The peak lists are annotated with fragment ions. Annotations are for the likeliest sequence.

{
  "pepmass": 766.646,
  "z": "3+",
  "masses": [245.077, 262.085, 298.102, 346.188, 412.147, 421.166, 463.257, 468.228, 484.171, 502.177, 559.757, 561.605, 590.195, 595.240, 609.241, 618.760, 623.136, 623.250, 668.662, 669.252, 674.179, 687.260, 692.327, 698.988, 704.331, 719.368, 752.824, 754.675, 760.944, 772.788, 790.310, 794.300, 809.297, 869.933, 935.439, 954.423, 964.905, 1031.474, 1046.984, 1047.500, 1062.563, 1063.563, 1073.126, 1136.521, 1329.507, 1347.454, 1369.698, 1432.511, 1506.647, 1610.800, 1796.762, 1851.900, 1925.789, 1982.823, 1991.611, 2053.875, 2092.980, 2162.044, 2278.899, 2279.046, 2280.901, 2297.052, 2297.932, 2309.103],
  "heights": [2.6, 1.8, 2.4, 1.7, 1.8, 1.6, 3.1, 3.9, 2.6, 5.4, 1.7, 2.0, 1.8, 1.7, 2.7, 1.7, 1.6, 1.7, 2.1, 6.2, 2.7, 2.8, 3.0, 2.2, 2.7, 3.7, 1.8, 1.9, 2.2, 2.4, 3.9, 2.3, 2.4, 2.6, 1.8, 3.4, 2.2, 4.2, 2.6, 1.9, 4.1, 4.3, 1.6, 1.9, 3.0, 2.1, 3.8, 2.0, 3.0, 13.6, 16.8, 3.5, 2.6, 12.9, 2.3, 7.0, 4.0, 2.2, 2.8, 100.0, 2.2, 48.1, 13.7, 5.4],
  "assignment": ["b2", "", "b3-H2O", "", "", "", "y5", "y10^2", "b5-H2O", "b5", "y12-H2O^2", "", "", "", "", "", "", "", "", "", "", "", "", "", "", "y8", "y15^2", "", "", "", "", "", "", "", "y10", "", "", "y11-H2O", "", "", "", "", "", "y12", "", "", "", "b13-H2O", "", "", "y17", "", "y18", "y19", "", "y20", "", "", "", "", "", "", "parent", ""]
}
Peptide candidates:
- EDAGEYEC[Carbamidomethyl]HASNSQ[Deamidated]GQASASAK [fair, 80%]
- none of these [speculative, 20%]

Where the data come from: The sample under study is from Homo sapiens. Cleaved with trypsin. Acquired on timsTOF Pro. These are deconvoluted peaks, so an ion of higher charge, the precursor included, can appear at its 1+ m/z.